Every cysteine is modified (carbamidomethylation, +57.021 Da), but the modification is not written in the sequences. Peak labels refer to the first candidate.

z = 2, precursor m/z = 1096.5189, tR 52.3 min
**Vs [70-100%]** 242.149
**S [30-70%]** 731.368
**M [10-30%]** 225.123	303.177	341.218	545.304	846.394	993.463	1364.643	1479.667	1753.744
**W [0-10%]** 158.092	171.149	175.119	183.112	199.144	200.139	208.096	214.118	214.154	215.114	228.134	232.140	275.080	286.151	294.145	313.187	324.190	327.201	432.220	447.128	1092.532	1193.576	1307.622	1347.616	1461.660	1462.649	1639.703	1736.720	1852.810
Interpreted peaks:
175.12: y1
232.14: y2
303.18: y3
432.22: y4
545.30: y5
731.37: y7
846.39: y8
993.46: y9
1092.53: y10
1193.58: y11
1307.62: y12
1364.64: y13
242.15: b2
341.22: b3
158.09: y1-NH3
215.11: y2-NH3
286.15: y3-NH3
1347.62: y13-NH3
225.12: b2-NH3
324.19: b3-NH3
214.15: a2
171.15: int VV-CO
199.14: int VV
200.14: int QV-CO
214.12: int VN
228.13: int QV
275.08: int NC
313.19: int VVN
327.20: int QVV
Matches:
1. LQVVNCNGNTVFDGELEAGR - very high
Molecular formula: C91H146N28O33S; Calculated monoisotopic mass: 2191.0328 Da; Bonds covered: 14 of 19; Order not shown by the fragments: L1-Q2, V4-N7, G14-E15

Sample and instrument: Enzymatic digestion was performed using trypsin. For these spectra the fragmentation method was HCD.